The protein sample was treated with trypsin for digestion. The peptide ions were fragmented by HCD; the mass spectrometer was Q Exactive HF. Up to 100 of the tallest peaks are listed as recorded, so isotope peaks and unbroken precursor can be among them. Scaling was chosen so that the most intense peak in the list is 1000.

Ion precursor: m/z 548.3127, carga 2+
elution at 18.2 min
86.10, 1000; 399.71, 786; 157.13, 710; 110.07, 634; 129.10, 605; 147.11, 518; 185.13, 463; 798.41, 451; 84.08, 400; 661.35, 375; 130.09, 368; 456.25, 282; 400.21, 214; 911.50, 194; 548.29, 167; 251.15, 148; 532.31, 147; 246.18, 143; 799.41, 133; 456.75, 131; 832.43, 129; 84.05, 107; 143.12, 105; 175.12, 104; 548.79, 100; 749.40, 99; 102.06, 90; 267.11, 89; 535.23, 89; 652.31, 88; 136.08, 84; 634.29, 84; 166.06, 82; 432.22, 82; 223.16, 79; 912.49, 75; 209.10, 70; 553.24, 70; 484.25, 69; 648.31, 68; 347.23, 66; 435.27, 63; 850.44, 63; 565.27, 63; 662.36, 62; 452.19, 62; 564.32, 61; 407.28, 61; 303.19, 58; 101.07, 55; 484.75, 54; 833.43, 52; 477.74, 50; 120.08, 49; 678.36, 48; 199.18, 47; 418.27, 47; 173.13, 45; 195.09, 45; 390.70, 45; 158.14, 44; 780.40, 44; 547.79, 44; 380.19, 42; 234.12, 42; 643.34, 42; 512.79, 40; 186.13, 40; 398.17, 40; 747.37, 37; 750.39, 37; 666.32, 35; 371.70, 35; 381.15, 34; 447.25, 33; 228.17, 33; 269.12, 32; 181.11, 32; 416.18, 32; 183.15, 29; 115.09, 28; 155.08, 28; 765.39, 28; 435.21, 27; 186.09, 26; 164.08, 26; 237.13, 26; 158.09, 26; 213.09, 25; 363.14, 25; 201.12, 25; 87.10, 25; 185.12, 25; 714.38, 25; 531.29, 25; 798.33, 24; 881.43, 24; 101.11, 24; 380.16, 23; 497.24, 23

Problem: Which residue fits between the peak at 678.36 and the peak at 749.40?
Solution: Taking the difference yields 71.04, in agreement with alanine (A), residue mass 71.04.

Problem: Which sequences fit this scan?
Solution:
- AIIHENATVK (0.99)

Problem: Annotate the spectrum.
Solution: 84.05 imm(E-H2O), 84.08 imm(K-NH3), 86.10 imm(L/I), 87.10 imm(L/I) iso1, 101.11 imm(K), 102.06 imm(E), 110.07 imm(H), 129.10 y1-H2O, 130.09 y1-NH3, 147.11 y1, 157.13 a2, 158.09 int. NA-CO, 158.14 a2 iso1, 173.13 int. TV-CO, 185.13 b2, 186.09 int. NA, 186.13 b2 iso1, 201.12 int. TV, 223.16 int. IH-CO, 228.17 y2-H2O, 246.18 y2, 251.15 int. IH, 267.11 int. HE, 347.23 y3, 363.14 int. HEN-H2O, 380.19 int. IHE, 381.15 int. HEN, 390.70 y7-H2O++, 399.71 y7++, 400.21 y7++ iso1, 407.28 a4, 416.18 int. ENAT, 418.27 y4, 435.27 b4, 447.25 y8-H2O++, 452.19 int. HENA, 456.25 y8++, 456.75 y8++ iso1, 512.79 y9++, 532.31 y5, 564.32 b5, 643.34 y6-H2O, 661.35 y6, 662.36 y6 iso1, 678.36 b6, 749.40 b7, 750.39 b7 iso1, 780.40 y7-H2O, 798.41 y7, 799.41 y7 iso1, 832.43 b8-H2O, 833.43 b8-H2O iso1, 850.44 b8, 911.50 y8, 912.49 y8 iso1

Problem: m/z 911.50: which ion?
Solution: The m/z 911.50 peak is y8, meaning the last 8 residues (IHENATVK), charge 1+.

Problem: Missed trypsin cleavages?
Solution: Zero missed sites.

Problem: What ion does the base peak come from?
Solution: m/z: 86.10 | Ion: imm(L/I) | Description: the immonium ion of leucine or isoleucine

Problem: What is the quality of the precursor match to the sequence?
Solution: Calculated m/z: 548.3115; error: +2.2 ppm.